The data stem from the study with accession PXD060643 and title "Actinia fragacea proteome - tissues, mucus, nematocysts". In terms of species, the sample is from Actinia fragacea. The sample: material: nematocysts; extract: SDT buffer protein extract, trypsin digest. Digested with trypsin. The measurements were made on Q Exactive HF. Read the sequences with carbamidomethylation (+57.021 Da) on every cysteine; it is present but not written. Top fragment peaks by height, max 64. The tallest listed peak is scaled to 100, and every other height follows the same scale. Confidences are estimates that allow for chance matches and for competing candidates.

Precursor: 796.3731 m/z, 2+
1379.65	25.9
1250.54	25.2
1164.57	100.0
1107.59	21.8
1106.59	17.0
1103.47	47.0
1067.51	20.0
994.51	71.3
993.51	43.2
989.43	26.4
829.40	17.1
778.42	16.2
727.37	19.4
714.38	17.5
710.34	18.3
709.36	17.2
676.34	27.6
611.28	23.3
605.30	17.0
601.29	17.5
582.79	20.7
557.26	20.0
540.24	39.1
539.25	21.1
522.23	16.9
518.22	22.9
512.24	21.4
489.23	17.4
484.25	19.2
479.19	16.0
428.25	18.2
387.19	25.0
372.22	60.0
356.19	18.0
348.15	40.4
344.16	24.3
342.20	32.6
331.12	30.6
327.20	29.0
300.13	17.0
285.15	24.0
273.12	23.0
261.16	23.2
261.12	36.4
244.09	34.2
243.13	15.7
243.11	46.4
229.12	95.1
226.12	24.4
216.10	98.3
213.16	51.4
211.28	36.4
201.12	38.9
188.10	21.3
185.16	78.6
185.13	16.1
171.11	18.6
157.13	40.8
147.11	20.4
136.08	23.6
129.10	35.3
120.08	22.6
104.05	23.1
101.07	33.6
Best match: ASNAGGVAVSGLEMSQN
ID confidence: probable
Molecular formula: C63H106N20O26S
Mass error: +0.5 ppm
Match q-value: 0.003
Observed mass: 1590.732 Da
Termini: one end was not made by the enzyme
Residues whose order the peaks leave open: A1-N3, G5-V7, A8-V9, S10-E13, Q16-N17
Fragment ions: 261.12 y2; 348.15 y3; 479.19 y4; 273.12 b3; 344.16 b4; 557.26 b7; 727.37 b9; 243.11 y2-H2O; 244.09 y2-NH3; 331.12 y3-NH3; 539.25 b7-H2O; 540.24 b7-NH3; 611.28 b8-NH3; 709.36 b9-H2O; 710.34 b9-NH3; 101.07 Imm-Q; 104.05 Imm-M